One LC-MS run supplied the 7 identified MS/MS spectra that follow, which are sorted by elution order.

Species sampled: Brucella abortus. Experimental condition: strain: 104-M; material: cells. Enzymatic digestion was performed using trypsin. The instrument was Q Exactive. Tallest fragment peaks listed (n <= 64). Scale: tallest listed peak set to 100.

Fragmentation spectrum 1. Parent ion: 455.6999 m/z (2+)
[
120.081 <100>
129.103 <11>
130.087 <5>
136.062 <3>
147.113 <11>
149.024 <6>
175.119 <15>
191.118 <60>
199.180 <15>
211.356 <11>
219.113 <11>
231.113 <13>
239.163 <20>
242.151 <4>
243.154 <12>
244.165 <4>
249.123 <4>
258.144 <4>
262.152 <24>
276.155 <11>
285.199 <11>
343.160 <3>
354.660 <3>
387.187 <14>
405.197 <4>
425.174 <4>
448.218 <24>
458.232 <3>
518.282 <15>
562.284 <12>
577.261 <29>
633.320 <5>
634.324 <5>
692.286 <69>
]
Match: AFDEGESR (confidence 0.99)
Error: +2.7 ppm; From protein: Hypothetical 2-deoxy-d-gluconate 3-dehydrogenase (BruAb2_0253, Q579J5); Position in protein: 73-80; Neutral mass: 909.385 Da; Order taken from the database: A1-F2, G5-E6
Peak labels:
[
120.081 <100> "imm F"
129.103 <11> "unassigned"
130.087 <5> "unassigned"
136.062 <3> "unassigned"
147.113 <11> "unassigned"
149.024 <6> "unassigned"
175.119 <15> "y1"
191.118 <60> "a2"
199.180 <15> "unassigned"
211.356 <11> "unassigned"
219.113 <11> "b2"
231.113 <13> "unassigned"
239.163 <20> "unassigned"
242.151 <4> "unassigned"
243.154 <12> "unassigned"
244.165 <4> "unassigned"
249.123 <4> "unassigned"
258.144 <4> "unassigned"
262.152 <24> "y2"
276.155 <11> "unassigned"
285.199 <11> "unassigned"
343.160 <3> "unassigned"
354.660 <3> "unassigned"
387.187 <14> "unassigned"
405.197 <4> "unassigned"
425.174 <4> "unassigned"
448.218 <24> "y4"
458.232 <3> "unassigned"
518.282 <15> "unassigned"
562.284 <12> "unassigned"
577.261 <29> "y5"
633.320 <5> "unassigned"
634.324 <5> "unassigned"
692.286 <69> "y6"
]

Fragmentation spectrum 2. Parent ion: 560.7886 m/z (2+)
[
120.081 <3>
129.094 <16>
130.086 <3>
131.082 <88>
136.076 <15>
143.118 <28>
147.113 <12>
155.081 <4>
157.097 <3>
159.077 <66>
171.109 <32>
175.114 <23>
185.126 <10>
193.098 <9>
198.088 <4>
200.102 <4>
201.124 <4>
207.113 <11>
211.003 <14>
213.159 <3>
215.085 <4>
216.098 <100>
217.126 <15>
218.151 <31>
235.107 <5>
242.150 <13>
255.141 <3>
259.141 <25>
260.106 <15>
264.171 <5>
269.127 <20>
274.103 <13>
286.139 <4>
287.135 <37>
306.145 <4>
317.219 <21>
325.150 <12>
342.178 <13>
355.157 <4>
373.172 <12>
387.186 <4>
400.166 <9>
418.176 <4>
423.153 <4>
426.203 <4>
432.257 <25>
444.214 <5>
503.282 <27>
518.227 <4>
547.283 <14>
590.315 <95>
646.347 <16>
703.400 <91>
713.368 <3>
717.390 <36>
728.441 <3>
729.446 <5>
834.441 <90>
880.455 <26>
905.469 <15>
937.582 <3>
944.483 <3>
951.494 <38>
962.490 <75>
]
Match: SAGAMLSGEVAK (confidence 0.99)
Error: +2.9 ppm; From protein: Glutamate synthase [NADPH] large chain (gltB, Q57A29); Position in protein: 1317-1328; Neutral mass: 1119.563 Da; Order taken from the database: S1-A2, G8-E9
Peak labels:
[
120.081 <3> "unassigned"
129.094 <16> "unassigned"
130.086 <3> "y1-NH3"
131.082 <88> "a2"
136.076 <15> "unassigned"
143.118 <28> "unassigned"
147.113 <12> "y1"
155.081 <4> "unassigned"
157.097 <3> "unassigned"
159.077 <66> "b2"
171.109 <32> "unassigned"
175.114 <23> "unassigned"
185.126 <10> "unassigned"
193.098 <9> "unassigned"
198.088 <4> "b3-H2O"
200.102 <4> "int(AGA)"
201.124 <4> "y2-NH3"
207.113 <11> "unassigned"
211.003 <14> "unassigned"
213.159 <3> "unassigned"
215.085 <4> "unassigned"
216.098 <100> "b3"
217.126 <15> "unassigned"
218.151 <31> "y2"
235.107 <5> "unassigned"
242.150 <13> "unassigned"
255.141 <3> "unassigned"
259.141 <25> "a4"
260.106 <15> "int(GAM)"
264.171 <5> "unassigned"
269.127 <20> "b4-H2O"
274.103 <13> "int(SGE)"
286.139 <4> "int(GEV)"
287.135 <37> "b4"
306.145 <4> "unassigned"
317.219 <21> "y3"
325.150 <12> "unassigned"
342.178 <13> "unassigned"
355.157 <4> "unassigned"
373.172 <12> "int(SGEV)"
387.186 <4> "int(LSGE)"
400.166 <9> "b5-H2O"
418.176 <4> "b5"
423.153 <4> "unassigned"
426.203 <4> "unassigned"
432.257 <25> "unassigned"
444.214 <5> "unassigned"
503.282 <27> "y5"
518.227 <4> "unassigned"
547.283 <14> "unassigned"
590.315 <95> "y6"
646.347 <16> "unassigned"
703.400 <91> "y7"
713.368 <3> "unassigned"
717.390 <36> "unassigned"
728.441 <3> "unassigned"
729.446 <5> "unassigned"
834.441 <90> "y8"
880.455 <26> "unassigned"
905.469 <15> "unassigned"
937.582 <3> "unassigned"
944.483 <3> "y10-H2O"
951.494 <38> "unassigned"
962.490 <75> "y10"
]
Further peaks fit a co-eluting peptide: AVAYAVDGTVR (2+, m/z 561.30): 242.150: b3, 432.257: y4, 547.283: y5, 717.390: y7, 880.455: y8, 951.494: y9

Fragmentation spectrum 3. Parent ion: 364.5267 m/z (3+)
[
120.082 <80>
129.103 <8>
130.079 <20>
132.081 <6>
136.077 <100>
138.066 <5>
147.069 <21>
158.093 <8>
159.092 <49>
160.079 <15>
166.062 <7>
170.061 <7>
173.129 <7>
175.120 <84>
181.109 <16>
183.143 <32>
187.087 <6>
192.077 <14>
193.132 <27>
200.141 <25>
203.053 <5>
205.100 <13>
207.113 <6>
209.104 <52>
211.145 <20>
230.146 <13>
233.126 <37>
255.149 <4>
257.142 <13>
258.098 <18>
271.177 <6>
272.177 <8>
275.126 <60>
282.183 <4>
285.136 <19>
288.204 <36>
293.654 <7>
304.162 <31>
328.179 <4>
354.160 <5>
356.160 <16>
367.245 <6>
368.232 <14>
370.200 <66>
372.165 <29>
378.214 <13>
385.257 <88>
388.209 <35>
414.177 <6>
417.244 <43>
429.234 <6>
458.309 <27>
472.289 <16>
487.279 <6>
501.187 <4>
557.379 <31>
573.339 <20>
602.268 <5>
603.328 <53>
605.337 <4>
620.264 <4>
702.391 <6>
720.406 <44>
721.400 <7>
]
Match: YAHFTSPIR (confidence 0.99)
Error: +2.1 ppm; From protein: Ribonuclease R (rnr, Q578A4); Position in protein: 591-599; Neutral mass: 1090.558 Da; Order taken from the database: Y1-A2
Peak labels:
[
120.082 <80> "imm F"
129.103 <8> "unassigned"
130.079 <20> "unassigned"
132.081 <6> "unassigned"
136.077 <100> "imm Y"
138.066 <5> "unassigned"
147.069 <21> "unassigned"
158.093 <8> "y1-NH3"
159.092 <49> "unassigned"
160.079 <15> "unassigned"
166.062 <7> "unassigned"
170.061 <7> "unassigned"
173.129 <7> "unassigned"
175.120 <84> "y1"
181.109 <16> "int(AH-CO)"
183.143 <32> "unassigned"
187.087 <6> "unassigned"
192.077 <14> "unassigned"
193.132 <27> "y3²⁺"
200.141 <25> "unassigned"
203.053 <5> "unassigned"
205.100 <13> "unassigned"
207.113 <6> "a2"
209.104 <52> "int(AH)"
211.145 <20> "int(PI)"
230.146 <13> "unassigned"
233.126 <37> "unassigned"
255.149 <4> "unassigned"
257.142 <13> "int(HF-CO)"
258.098 <18> "unassigned"
271.177 <6> "y2-NH3"
272.177 <8> "unassigned"
275.126 <60> "unassigned"
282.183 <4> "unassigned"
285.136 <19> "int(HF)"
288.204 <36> "y2"
293.654 <7> "unassigned"
304.162 <31> "unassigned"
328.179 <4> "unassigned"
354.160 <5> "b6²⁺"
356.160 <16> "unassigned"
367.245 <6> "y3-H2O"
368.232 <14> "y3-NH3"
370.200 <66> "unassigned"
372.165 <29> "b3"
378.214 <13> "unassigned"
385.257 <88> "y3"
388.209 <35> "unassigned"
414.177 <6> "unassigned"
417.244 <43> "unassigned"
429.234 <6> "y7²⁺"
458.309 <27> "unassigned"
472.289 <16> "y4"
487.279 <6> "unassigned"
501.187 <4> "unassigned"
557.379 <31> "unassigned"
573.339 <20> "y5"
602.268 <5> "b5-H2O"
603.328 <53> "unassigned"
605.337 <4> "unassigned"
620.264 <4> "unassigned"
702.391 <6> "y6-H2O"
720.406 <44> "y6"
721.400 <7> "unassigned"
]
Further peaks fit a co-eluting peptide: HHLVWIER (3+, m/z 363.87): 275.126: b2, 304.162: y2, 388.209: b3, 417.244: y3, 487.279: b4, 603.328: y4

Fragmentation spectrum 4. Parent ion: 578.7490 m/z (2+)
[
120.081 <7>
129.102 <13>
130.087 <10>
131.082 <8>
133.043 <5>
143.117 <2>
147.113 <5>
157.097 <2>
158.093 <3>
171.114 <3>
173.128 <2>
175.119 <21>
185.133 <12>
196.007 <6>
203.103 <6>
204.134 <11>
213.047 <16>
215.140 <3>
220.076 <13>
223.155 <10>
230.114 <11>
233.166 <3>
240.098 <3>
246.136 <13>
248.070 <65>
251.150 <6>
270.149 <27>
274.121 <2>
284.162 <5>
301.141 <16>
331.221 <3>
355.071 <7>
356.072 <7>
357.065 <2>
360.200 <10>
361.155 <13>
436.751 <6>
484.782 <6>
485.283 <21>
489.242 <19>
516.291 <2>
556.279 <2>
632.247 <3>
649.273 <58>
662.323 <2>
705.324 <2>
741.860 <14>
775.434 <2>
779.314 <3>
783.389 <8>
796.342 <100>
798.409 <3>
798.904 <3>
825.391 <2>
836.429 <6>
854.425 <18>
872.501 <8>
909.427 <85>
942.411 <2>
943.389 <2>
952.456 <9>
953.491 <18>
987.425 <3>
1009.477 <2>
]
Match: SC[Carbamidomethyl]LFC[Carbamidomethyl]ENAR (confidence 0.99)
Error: +2.9 ppm; From protein: Amidohydrolase-related domain-containing protein (BruAb1_0228, Q57FE9); Position in protein: 269-277; Neutral mass: 1155.483 Da; Order taken from the database: S1-C2, N7-A8
Peak labels:
[
120.081 <7> "imm F"
129.102 <13> "unassigned"
130.087 <10> "unassigned"
131.082 <8> "unassigned"
133.043 <5> "imm C(cam)"
143.117 <2> "unassigned"
147.113 <5> "unassigned"
157.097 <2> "unassigned"
158.093 <3> "y1-NH3"
171.114 <3> "unassigned"
173.128 <2> "unassigned"
175.119 <21> "y1"
185.133 <12> "unassigned"
196.007 <6> "unassigned"
203.103 <6> "unassigned"
204.134 <11> "unassigned"
213.047 <16> "unassigned"
215.140 <3> "unassigned"
220.076 <13> "a2"
223.155 <10> "unassigned"
230.114 <11> "unassigned"
233.166 <3> "unassigned"
240.098 <3> "unassigned"
246.136 <13> "unassigned"
248.070 <65> "b2"
251.150 <6> "unassigned"
270.149 <27> "unassigned"
274.121 <2> "int(C[Carbamidomethyl]L)"
284.162 <5> "unassigned"
301.141 <16> "unassigned"
331.221 <3> "unassigned"
355.071 <7> "unassigned"
356.072 <7> "unassigned"
357.065 <2> "unassigned"
360.200 <10> "y3"
361.155 <13> "b3"
436.751 <6> "unassigned"
484.782 <6> "unassigned"
485.283 <21> "unassigned"
489.242 <19> "y4"
516.291 <2> "unassigned"
556.279 <2> "unassigned"
632.247 <3> "y5-NH3"
649.273 <58> "y5"
662.323 <2> "unassigned"
705.324 <2> "unassigned"
741.860 <14> "unassigned"
775.434 <2> "unassigned"
779.314 <3> "y6-NH3"
783.389 <8> "unassigned"
796.342 <100> "y6"
798.409 <3> "unassigned"
798.904 <3> "unassigned"
825.391 <2> "unassigned"
836.429 <6> "unassigned"
854.425 <18> "unassigned"
872.501 <8> "unassigned"
909.427 <85> "y7"
942.411 <2> "unassigned"
943.389 <2> "unassigned"
952.456 <9> "unassigned"
953.491 <18> "unassigned"
987.425 <3> "unassigned"
1009.477 <2> "unassigned"
]

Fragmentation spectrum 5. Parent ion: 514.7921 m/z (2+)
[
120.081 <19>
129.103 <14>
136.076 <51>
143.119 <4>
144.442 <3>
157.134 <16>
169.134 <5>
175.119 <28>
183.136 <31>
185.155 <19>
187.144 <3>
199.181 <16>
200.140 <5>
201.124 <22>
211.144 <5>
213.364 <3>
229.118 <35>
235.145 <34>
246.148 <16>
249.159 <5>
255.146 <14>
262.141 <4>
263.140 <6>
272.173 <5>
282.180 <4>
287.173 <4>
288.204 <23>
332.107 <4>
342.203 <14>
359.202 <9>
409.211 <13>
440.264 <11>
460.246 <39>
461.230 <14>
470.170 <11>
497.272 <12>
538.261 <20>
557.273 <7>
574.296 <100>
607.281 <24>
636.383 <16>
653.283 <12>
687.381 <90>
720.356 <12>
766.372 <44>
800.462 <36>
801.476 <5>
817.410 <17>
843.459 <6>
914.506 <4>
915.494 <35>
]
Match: LDIINTSPR (confidence 0.99)
Error: +3.3 ppm; From protein: Cyclic beta 1-2 glucan synthetase (BruAb1_0108, Q57FR0); Position in protein: 1673-1681; Neutral mass: 1027.570 Da; Order taken from the database: none
Peak labels:
[
120.081 <19> "unassigned"
129.103 <14> "unassigned"
136.076 <51> "unassigned"
143.119 <4> "unassigned"
144.442 <3> "unassigned"
157.134 <16> "unassigned"
169.134 <5> "unassigned"
175.119 <28> "y1"
183.136 <31> "unassigned"
185.155 <19> "unassigned"
187.144 <3> "unassigned"
199.181 <16> "unassigned"
200.140 <5> "unassigned"
201.124 <22> "a2"
211.144 <5> "unassigned"
213.364 <3> "unassigned"
229.118 <35> "b2"
235.145 <34> "unassigned"
246.148 <16> "unassigned"
249.159 <5> "unassigned"
255.146 <14> "y2-NH3"
262.141 <4> "unassigned"
263.140 <6> "unassigned"
272.173 <5> "y2"
282.180 <4> "unassigned"
287.173 <4> "unassigned"
288.204 <23> "unassigned"
332.107 <4> "unassigned"
342.203 <14> "b3"
359.202 <9> "y3"
409.211 <13> "unassigned"
440.264 <11> "unassigned"
460.246 <39> "y4"
461.230 <14> "unassigned"
470.170 <11> "unassigned"
497.272 <12> "unassigned"
538.261 <20> "unassigned"
557.273 <7> "y5-NH3"
574.296 <100> "y5"
607.281 <24> "unassigned"
636.383 <16> "unassigned"
653.283 <12> "unassigned"
687.381 <90> "y6"
720.356 <12> "unassigned"
766.372 <44> "unassigned"
800.462 <36> "y7"
801.476 <5> "unassigned"
817.410 <17> "unassigned"
843.459 <6> "unassigned"
914.506 <4> "unassigned"
915.494 <35> "y8"
]

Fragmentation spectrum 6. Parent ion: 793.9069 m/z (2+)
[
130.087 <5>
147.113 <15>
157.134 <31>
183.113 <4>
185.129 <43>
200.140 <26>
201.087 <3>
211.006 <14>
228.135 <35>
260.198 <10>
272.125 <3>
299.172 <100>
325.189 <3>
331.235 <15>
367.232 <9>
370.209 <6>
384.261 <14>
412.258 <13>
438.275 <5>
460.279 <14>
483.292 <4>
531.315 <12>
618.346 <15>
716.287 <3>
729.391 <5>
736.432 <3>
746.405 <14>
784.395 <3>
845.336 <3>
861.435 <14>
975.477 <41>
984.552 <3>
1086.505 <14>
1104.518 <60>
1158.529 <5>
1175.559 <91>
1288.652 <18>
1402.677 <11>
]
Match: ALNLAENDQSAEAIK (confidence 0.99)
Error: +2.8 ppm; From protein: TPR domain protein (BruAb1_0425, Q57EW3); Position in protein: 359-373; Neutral mass: 1585.799 Da; Order taken from the database: A1-L2
Peak labels:
[
130.087 <5> "y1-NH3"
147.113 <15> "y1"
157.134 <31> "a2"
183.113 <4> "unassigned"
185.129 <43> "b2"
200.140 <26> "int(LN-CO)"
201.087 <3> "int(AE)"
211.006 <14> "unassigned"
228.135 <35> "int(LN)"
260.198 <10> "y2"
272.125 <3> "int(AEA)"
299.172 <100> "b3"
325.189 <3> "unassigned"
331.235 <15> "y3"
367.232 <9> "unassigned"
370.209 <6> "unassigned"
384.261 <14> "a4"
412.258 <13> "b4"
438.275 <5> "unassigned"
460.279 <14> "y4"
483.292 <4> "b5"
531.315 <12> "y5"
618.346 <15> "y6"
716.287 <3> "unassigned"
729.391 <5> "unassigned"
736.432 <3> "unassigned"
746.405 <14> "y7"
784.395 <3> "unassigned"
845.336 <3> "unassigned"
861.435 <14> "y8"
975.477 <41> "y9"
984.552 <3> "unassigned"
1086.505 <14> "y10-H2O"
1104.518 <60> "y10"
1158.529 <5> "y11-NH3"
1175.559 <91> "y11"
1288.652 <18> "y12"
1402.677 <11> "y13"
]

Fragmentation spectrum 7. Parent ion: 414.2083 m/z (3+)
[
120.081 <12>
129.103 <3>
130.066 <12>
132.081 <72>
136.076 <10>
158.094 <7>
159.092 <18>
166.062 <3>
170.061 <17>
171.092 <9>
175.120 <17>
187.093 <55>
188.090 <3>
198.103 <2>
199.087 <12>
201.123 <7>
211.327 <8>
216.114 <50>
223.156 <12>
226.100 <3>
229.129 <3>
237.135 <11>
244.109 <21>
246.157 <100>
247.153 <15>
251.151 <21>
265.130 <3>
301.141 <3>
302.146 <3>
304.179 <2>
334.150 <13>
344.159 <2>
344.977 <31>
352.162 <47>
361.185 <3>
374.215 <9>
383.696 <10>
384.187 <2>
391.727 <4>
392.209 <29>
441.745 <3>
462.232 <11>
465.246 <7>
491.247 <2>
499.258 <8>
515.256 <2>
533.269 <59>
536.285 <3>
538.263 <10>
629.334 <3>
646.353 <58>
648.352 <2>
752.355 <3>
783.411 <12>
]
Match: GWDVHLATDAR (confidence 0.99)
Error: +2.8 ppm; From protein: UDP-N-acetylglucosamine--N-acetylmuramyl-(pentapeptide) pyrophosphoryl-undecaprenol N-acetylglucosamine transferase (murG, Q57C78); Position in protein: 35-45; Neutral mass: 1239.603 Da; Order taken from the database: G1-W2
Peak labels:
[
120.081 <12> "unassigned"
129.103 <3> "unassigned"
130.066 <12> "unassigned"
132.081 <72> "unassigned"
136.076 <10> "unassigned"
158.094 <7> "y1-NH3"
159.092 <18> "imm W"
166.062 <3> "unassigned"
170.061 <17> "unassigned"
171.092 <9> "unassigned"
175.120 <17> "y1"
187.093 <55> "unassigned"
188.090 <3> "unassigned"
198.103 <2> "unassigned"
199.087 <12> "unassigned"
201.123 <7> "unassigned"
211.327 <8> "unassigned"
216.114 <50> "a2"
223.156 <12> "int(HL-CO)"
226.100 <3> "b2-H2O"
229.129 <3> "y2-NH3"
237.135 <11> "int(VH)"
244.109 <21> "b2"
246.157 <100> "y2"
247.153 <15> "unassigned"
251.151 <21> "int(HL)"
265.130 <3> "unassigned"
301.141 <3> "unassigned"
302.146 <3> "unassigned"
304.179 <2> "unassigned"
334.150 <13> "unassigned"
344.159 <2> "y3-NH3"
344.977 <31> "unassigned"
352.162 <47> "int(DVH)"
361.185 <3> "y3"
374.215 <9> "unassigned"
383.696 <10> "y7-NH3²⁺"
384.187 <2> "unassigned"
391.727 <4> "unassigned"
392.209 <29> "y7²⁺"
441.745 <3> "y8²⁺"
462.232 <11> "y4"
465.246 <7> "int(DVHL)"
491.247 <2> "unassigned"
499.258 <8> "y9²⁺"
515.256 <2> "y5-H2O"
533.269 <59> "y5"
536.285 <3> "unassigned"
538.263 <10> "unassigned"
629.334 <3> "y6-NH3"
646.353 <58> "y6"
648.352 <2> "unassigned"
752.355 <3> "unassigned"
783.411 <12> "y7"
]